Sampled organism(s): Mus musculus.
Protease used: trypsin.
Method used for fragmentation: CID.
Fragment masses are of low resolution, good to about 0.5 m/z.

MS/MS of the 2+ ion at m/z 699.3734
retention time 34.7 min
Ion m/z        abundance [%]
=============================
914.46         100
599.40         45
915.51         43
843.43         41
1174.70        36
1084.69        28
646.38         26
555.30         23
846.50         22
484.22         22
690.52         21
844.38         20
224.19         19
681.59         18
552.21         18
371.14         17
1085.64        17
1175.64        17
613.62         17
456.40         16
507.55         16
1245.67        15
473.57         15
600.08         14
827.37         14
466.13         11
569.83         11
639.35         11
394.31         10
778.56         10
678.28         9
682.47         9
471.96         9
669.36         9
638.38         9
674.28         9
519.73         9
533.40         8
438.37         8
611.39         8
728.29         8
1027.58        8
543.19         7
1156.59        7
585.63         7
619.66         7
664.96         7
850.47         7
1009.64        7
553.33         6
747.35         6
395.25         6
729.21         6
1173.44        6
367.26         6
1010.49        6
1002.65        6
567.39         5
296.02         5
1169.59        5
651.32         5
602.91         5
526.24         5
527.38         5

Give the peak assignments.
224.19 is y2; 394.31 is y4; 552.21 is y6; 639.35 is y7; 843.43 is y9; 914.46 is y10; 1027.58 is y11; 1084.69 is y12; 599.40 is y13(2+); 371.14 is b4; 484.22 is b5; 555.30 is b6; 846.50 is b9; 1174.70 is b13; 1245.67 is b14; 1009.64 is y11-18; 296.02 is b3-18; 1156.59 is b13-18; 690.52 is parent-18(2+); 553.33 is y6 13C; 844.38 is y9 13C; 915.51 is y10 13C; 1085.64 is y12 13C; 1175.64 is b13 13C

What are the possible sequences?
AEIGIAM[+15.9949]GSGTAVAK[+6.0201]
Match confidence: 0.99

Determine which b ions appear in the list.
b4, b5, b6, b9, b13 and b14.

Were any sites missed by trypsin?
Missed sites: 0.